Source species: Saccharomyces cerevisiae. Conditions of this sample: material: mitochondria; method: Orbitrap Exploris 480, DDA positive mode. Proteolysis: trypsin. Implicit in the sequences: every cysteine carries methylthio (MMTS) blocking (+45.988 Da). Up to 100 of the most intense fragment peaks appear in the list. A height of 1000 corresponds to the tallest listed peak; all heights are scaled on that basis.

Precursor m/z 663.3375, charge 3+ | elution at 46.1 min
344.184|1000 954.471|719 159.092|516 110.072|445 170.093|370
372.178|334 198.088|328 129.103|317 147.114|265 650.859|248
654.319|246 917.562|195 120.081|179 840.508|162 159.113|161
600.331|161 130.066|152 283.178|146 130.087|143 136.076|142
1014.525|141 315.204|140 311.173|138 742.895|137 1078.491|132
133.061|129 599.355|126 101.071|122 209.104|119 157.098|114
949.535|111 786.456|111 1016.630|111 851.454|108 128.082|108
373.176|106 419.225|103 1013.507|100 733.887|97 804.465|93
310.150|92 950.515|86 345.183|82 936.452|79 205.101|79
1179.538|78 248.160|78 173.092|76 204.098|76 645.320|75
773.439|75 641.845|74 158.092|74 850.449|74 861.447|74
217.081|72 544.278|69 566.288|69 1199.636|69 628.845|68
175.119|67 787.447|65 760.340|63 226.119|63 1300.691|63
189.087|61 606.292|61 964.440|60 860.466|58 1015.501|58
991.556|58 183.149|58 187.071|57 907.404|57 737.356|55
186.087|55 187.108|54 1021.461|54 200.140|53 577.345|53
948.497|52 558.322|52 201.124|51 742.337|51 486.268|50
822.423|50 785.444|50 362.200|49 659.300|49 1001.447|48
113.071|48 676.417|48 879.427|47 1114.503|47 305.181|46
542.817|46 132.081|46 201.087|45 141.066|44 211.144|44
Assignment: HATRPPLPTLDTPSWNAN (confident)
PTMs: none; Error: -0.3 ppm; Intensity explained: 21%; Cleavages seen: 10 of 17; Source protein: Acetolactate synthase small subunit, mitochondrial (ILV6, P25605); Location: 40-57; Observed mass: 1986.991 Da; Order taken from the database: H1-A2, R4-L7, P8-T9, P13-S14, W15-N16
Fragment annotation: imm(W) 159.09, imm(H) 110.07, b12^2 650.86, b11^2 600.33, b14^2 742.90, y1 133.06, b2 209.10, b14-H2O^2 733.89, b3 310.15, y2 204.10, b7 773.44, b12-H2O^2 641.85, b11 1199.64, b12 1300.69, y2-NH3 187.07, y2-H2O 186.09, b9^2 486.27, b10^2 542.82